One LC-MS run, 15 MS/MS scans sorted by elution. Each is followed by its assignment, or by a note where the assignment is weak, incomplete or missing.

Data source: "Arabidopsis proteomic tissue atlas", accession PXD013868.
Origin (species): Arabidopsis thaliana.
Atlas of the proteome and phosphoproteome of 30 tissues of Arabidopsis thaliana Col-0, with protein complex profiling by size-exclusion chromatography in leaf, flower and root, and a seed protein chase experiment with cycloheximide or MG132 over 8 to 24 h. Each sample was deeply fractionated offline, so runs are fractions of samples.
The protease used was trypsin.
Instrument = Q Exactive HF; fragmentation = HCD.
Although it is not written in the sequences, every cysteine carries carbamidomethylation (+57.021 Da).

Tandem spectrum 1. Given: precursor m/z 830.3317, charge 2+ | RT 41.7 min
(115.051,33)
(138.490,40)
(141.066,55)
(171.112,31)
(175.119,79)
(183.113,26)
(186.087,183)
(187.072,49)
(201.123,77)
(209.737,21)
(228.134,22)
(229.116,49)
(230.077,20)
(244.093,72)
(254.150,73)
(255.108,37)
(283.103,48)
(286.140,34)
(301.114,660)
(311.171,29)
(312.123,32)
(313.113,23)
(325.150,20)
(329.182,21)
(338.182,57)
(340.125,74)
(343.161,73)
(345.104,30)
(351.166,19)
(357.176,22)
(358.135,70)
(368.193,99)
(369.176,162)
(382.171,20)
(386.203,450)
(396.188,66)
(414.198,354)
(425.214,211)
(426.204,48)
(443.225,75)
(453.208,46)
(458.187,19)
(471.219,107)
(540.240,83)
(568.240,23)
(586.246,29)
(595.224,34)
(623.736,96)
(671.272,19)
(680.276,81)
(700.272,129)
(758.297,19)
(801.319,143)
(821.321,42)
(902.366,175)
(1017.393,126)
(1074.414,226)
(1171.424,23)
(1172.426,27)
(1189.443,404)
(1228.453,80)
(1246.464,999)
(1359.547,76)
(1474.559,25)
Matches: unassigned

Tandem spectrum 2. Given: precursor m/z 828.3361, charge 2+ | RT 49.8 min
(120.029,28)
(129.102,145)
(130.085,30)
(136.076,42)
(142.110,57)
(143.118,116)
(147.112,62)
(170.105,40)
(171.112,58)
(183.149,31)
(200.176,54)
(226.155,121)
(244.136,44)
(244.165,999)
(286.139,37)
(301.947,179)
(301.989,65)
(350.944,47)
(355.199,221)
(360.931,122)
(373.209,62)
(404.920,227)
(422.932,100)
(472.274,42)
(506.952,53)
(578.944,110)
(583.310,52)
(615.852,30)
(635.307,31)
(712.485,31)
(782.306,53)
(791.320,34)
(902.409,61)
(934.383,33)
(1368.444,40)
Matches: not identified

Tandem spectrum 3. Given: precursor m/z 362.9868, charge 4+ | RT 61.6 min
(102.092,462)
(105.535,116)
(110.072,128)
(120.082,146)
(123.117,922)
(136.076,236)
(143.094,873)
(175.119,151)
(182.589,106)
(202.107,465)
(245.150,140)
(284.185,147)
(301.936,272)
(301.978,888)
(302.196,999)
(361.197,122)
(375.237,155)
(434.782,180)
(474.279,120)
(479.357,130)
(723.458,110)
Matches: unassigned

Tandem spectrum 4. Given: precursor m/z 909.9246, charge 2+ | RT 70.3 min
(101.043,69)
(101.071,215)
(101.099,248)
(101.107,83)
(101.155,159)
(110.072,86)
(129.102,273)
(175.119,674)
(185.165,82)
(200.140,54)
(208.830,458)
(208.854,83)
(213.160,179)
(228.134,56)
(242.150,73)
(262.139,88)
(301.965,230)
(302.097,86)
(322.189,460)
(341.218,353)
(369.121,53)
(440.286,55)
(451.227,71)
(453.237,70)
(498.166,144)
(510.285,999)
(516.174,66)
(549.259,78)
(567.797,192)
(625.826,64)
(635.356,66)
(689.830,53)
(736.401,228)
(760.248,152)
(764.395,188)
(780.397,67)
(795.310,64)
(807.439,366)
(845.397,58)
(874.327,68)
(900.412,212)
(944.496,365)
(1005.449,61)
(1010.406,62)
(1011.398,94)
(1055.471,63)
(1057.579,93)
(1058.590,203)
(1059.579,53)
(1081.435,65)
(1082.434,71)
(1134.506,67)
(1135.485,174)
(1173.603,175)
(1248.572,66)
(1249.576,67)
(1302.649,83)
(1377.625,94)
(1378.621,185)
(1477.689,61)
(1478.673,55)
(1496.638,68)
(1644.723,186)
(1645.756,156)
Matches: unassigned

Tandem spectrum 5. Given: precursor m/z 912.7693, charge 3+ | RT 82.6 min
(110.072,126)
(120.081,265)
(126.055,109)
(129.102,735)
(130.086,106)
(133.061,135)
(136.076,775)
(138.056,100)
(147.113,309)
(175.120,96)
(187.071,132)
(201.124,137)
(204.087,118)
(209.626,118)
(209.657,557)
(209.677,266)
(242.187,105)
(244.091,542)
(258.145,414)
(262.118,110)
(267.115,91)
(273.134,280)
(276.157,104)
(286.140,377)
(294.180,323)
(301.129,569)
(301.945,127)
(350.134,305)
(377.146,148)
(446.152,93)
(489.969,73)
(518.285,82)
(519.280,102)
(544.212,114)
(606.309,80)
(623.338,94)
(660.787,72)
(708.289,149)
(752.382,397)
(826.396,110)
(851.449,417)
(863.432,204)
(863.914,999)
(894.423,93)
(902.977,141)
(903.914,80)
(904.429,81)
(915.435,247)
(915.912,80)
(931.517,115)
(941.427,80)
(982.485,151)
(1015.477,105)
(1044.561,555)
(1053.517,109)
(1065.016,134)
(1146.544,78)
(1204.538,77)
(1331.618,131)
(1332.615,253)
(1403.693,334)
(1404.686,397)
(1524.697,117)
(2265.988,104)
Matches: unknown

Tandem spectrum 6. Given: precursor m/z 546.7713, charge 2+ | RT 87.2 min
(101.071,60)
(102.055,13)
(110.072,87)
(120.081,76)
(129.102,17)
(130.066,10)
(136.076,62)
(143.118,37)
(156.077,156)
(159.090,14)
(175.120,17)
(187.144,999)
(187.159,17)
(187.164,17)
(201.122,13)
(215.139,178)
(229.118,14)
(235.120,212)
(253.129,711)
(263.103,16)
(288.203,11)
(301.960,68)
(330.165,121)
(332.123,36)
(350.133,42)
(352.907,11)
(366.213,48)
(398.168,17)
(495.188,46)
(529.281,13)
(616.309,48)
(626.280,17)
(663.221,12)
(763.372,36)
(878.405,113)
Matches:
* LTDPSGM[Oxidation]SIR (0.35)
Ion assignments: y1 175.120, a2 187.144, int(SI) 201.122, b2 215.139, y2 288.203, b3 330.165, y7 763.372, y8 878.405

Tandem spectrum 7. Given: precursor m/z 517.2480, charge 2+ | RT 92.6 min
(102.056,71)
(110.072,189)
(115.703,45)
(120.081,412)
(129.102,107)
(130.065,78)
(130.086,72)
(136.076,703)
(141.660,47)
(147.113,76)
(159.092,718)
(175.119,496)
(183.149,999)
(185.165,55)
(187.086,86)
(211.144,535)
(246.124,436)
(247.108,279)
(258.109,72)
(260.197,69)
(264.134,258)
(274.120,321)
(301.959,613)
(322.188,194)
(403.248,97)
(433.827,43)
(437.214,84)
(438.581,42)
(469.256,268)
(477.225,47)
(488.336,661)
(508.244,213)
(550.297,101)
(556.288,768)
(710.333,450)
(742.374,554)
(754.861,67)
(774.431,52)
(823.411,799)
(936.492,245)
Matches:
* QYWSFFR (0.90)
Matched intensity: 43%
Cleavages seen: 5 of 6
Ion assignments: Imm-F 120.081, Imm-Y 136.076, Imm-W 159.092, y1 175.119, a2 264.134, b2-H2O 274.120, y2 322.188, y3 469.256, parent-H2O^2+ 508.244, y4 556.288, y5 742.374

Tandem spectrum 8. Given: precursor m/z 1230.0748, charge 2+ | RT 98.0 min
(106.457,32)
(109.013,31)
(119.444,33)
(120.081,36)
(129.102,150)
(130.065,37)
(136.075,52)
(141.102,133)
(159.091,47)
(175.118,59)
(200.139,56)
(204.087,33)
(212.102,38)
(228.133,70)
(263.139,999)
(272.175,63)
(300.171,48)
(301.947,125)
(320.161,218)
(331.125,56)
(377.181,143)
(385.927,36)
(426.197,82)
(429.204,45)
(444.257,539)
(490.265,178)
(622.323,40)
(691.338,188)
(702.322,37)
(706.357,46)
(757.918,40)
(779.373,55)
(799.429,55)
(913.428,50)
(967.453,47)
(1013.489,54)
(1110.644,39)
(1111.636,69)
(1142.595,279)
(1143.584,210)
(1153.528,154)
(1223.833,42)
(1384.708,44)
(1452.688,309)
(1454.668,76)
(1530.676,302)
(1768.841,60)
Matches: no reliable match

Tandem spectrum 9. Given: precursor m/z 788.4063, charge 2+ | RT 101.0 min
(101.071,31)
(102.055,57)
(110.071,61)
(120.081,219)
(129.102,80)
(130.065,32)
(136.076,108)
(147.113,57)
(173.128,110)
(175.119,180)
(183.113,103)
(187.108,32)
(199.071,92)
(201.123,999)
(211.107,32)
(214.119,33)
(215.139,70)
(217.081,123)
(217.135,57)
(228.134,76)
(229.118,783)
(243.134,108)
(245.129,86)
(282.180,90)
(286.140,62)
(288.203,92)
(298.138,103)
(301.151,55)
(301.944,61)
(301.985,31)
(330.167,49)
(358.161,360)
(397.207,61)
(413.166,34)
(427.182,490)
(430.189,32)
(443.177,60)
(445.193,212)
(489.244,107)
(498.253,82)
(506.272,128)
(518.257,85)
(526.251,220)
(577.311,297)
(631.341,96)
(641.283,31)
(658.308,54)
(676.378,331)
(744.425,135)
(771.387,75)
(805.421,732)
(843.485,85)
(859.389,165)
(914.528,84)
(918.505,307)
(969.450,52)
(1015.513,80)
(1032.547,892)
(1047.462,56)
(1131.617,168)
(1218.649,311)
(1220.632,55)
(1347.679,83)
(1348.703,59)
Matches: none found

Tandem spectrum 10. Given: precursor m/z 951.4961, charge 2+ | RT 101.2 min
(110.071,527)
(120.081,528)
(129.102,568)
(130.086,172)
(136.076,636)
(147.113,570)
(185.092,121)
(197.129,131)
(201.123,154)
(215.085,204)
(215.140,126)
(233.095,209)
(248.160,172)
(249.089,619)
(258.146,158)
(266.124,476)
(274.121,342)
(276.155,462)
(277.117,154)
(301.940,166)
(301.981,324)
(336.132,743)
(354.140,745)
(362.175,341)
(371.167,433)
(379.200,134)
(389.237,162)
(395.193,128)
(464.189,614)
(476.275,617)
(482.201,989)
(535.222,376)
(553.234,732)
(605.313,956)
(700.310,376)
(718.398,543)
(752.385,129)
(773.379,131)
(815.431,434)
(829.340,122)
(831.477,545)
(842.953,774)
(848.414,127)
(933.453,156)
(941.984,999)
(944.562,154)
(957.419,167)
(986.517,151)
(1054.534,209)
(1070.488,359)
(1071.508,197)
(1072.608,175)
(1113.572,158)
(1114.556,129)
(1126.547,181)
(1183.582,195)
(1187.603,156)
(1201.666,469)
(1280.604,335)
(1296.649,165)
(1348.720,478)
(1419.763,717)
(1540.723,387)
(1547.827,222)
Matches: no confident match

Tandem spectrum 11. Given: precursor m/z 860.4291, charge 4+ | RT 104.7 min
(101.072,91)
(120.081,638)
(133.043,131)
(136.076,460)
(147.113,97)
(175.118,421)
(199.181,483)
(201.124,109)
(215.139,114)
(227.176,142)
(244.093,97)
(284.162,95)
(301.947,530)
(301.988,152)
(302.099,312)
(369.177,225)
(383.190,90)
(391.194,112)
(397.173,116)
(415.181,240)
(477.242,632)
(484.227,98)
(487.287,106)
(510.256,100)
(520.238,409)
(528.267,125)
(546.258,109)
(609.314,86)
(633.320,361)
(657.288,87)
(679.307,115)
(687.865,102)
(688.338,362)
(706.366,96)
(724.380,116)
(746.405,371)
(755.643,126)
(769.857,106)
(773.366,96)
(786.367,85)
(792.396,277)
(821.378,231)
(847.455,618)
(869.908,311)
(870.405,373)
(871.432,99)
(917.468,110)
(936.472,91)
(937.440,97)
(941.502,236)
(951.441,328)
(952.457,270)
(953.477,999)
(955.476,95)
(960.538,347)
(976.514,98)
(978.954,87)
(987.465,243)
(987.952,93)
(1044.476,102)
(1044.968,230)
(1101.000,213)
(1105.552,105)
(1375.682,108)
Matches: unassigned

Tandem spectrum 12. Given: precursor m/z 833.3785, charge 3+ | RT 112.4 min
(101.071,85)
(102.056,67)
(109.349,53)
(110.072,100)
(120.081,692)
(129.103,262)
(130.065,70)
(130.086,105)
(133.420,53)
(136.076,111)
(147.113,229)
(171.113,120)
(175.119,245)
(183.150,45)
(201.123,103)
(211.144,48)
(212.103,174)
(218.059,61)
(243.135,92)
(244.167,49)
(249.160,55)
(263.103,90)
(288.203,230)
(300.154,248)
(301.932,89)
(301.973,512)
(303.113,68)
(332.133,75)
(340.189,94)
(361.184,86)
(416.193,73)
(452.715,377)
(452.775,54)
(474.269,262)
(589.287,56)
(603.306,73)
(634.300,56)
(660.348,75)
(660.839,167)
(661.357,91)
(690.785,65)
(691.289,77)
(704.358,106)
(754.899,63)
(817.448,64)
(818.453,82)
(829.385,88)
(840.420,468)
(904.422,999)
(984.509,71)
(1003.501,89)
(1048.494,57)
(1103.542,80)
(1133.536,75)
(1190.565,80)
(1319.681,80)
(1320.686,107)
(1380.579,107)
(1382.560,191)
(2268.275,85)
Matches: no confident match

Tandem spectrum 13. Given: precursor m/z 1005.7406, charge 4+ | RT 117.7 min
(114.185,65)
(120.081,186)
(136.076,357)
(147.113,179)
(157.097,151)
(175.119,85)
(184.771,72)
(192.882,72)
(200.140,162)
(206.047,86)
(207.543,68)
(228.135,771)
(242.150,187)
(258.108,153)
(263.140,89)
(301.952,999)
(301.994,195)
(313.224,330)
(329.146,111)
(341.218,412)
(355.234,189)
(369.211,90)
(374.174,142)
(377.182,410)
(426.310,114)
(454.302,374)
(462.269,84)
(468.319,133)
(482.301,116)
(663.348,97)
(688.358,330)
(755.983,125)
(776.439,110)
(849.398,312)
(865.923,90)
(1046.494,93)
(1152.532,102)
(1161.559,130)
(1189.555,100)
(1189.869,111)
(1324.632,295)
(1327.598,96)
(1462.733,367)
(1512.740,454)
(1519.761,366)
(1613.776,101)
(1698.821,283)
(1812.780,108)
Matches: unknown

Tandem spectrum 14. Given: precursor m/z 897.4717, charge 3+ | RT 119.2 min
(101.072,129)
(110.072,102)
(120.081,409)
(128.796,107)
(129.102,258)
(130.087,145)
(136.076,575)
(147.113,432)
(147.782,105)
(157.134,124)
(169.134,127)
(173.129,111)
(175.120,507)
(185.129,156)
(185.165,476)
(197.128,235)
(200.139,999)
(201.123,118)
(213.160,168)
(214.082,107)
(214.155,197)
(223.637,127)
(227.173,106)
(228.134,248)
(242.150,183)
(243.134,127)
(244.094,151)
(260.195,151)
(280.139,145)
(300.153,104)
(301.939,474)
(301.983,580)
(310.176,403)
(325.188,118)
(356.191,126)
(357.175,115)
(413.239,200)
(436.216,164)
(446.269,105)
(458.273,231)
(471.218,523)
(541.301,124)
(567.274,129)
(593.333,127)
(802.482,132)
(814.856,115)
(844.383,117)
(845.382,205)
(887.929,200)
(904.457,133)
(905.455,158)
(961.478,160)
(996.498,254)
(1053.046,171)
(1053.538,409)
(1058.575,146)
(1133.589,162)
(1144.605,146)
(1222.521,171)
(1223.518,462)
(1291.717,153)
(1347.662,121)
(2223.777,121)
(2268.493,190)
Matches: no confident match

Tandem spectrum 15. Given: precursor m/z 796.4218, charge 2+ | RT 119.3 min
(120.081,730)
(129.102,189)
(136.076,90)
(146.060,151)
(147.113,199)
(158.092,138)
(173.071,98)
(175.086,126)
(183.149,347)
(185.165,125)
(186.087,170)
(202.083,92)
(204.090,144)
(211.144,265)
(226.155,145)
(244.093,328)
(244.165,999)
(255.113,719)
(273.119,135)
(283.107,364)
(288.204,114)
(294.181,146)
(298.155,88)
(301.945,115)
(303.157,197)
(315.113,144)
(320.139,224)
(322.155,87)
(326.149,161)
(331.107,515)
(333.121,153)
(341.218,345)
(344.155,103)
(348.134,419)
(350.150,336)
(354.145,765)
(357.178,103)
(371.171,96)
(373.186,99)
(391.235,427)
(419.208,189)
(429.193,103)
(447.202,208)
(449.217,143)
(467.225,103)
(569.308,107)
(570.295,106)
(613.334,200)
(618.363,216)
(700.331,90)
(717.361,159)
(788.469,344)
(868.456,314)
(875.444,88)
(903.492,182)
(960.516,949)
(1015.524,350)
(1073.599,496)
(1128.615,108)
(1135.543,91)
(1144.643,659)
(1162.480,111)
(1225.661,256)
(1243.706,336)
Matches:
* KYNNVLLDGRPM[Oxidation]R (0.25)
* KPRSTFQNNTTAAR (0.15)
The evidence is split between these peptides.
Ion assignments for the leading candidate: Imm-Y 136.076, y1-NH3 158.092, y2 322.155, y3 419.208, b8 960.516
Another precursor seems to contribute: NADDDEKTSSVPLFGEIFGAFK [z=3] - y1 147.113, b2 186.087, y2 294.181, y5 569.308, y8 868.456, y9 1015.524, y10 1128.615, b11 1162.480, y11 1225.661